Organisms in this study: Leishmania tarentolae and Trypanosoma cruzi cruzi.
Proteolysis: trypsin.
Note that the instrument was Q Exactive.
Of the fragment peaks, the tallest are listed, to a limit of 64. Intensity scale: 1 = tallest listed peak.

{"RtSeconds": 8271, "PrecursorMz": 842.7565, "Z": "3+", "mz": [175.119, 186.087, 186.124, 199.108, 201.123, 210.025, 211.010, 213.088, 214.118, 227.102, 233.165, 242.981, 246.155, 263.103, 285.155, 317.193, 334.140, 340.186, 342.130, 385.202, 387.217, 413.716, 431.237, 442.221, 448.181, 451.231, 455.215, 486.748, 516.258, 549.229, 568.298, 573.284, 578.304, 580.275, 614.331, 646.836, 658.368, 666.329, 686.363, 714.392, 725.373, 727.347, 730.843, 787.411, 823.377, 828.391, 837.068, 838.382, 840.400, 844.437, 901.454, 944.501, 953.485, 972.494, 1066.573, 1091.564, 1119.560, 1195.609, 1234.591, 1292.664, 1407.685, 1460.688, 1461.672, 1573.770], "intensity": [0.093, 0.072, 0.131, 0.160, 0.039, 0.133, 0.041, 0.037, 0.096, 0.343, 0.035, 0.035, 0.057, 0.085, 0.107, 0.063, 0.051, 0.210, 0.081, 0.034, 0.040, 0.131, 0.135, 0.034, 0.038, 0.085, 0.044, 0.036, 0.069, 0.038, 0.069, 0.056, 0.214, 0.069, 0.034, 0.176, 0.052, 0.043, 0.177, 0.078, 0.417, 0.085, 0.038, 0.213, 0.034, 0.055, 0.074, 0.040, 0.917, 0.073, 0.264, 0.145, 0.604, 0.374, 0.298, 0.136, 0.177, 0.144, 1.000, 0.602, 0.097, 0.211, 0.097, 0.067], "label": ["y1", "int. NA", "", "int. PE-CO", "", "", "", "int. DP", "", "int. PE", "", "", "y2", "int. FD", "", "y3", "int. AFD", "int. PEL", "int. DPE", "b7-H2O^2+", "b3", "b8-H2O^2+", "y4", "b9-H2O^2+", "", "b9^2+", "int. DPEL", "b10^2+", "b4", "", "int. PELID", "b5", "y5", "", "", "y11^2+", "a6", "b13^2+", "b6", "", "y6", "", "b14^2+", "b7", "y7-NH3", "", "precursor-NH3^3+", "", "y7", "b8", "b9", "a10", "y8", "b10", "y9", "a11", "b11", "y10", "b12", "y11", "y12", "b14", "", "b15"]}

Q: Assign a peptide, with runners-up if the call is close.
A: RVMEGLTGGAFDPELIDFFNAAR - high